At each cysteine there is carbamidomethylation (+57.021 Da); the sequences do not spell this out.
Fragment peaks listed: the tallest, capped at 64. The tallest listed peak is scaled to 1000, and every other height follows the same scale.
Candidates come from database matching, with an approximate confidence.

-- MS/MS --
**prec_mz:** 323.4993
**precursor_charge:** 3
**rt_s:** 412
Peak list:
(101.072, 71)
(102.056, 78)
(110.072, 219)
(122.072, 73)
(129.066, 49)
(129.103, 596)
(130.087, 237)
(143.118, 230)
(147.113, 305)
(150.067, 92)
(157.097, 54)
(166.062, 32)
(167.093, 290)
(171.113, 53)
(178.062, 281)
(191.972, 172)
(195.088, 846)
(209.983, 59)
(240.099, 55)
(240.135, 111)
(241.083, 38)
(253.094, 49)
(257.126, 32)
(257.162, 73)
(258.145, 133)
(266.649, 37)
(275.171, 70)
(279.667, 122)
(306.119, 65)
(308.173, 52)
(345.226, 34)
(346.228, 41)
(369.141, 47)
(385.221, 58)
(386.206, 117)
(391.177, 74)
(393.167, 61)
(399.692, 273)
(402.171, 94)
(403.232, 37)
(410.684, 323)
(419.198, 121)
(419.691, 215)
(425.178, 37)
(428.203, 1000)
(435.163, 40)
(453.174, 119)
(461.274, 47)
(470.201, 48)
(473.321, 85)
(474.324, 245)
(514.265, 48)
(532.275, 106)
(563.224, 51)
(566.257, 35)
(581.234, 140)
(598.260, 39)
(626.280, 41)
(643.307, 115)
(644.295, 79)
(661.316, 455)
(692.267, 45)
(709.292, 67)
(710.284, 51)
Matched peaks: 101.072: imm Q, 102.056: imm E, 110.072: imm H, 129.103: y1-H2O, 130.087: y1-NH3, 143.118: a2, 147.113: y1, 167.093: internal GH-CO, 171.113: b2, 195.088: internal GH, 257.126: internal QQ, 257.162: y2-H2O, 258.145: y2-NH3, 275.171: y2, 308.173: b3, 385.221: y3-H2O, 386.206: y3-NH3, 391.177: y6-NH3^2, 399.692: y6^2, 403.232: y3, 419.691: y7-NH3^2, 428.203: y7^2, 453.174: internal GHEE, 514.265: y4-H2O, 532.275: y4, 566.257: b5, 643.307: y5-H2O, 644.295: y5-NH3, 661.316: y5
Peptide matches:
* LGHEEQQK: very strong, 99%
Mods: none
Elemental formula: C40H65N13O15
Calculated monoisotopic mass: 967.4723 Da
Error: +3.9 ppm
Explained intensity: 67%
Organism: Homo sapiens
Precursor neutral mass: 967.476 Da

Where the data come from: This sample is of Homo sapiens origin. Experimental condition: material: colorectal tissue, microdissected cells (FFPE); clinical group: cancer. Enzymatic digestion was performed using trypsin. Fragmentation by HCD.